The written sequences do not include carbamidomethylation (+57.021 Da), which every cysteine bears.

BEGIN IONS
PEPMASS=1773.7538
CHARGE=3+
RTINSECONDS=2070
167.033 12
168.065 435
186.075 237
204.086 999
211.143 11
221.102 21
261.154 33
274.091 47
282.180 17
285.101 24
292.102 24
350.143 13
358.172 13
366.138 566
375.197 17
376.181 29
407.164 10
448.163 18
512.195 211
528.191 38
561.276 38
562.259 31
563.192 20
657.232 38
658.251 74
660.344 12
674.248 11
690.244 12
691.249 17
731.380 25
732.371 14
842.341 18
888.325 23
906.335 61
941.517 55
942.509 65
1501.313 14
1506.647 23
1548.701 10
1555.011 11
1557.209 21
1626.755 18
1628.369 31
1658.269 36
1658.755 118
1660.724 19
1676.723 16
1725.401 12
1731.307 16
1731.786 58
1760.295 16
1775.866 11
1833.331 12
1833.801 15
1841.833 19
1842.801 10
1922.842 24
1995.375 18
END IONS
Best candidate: unidentified
Observed mass: 5318.240 Da

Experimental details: Enzyme: trypsin. Fragmentation: HCD.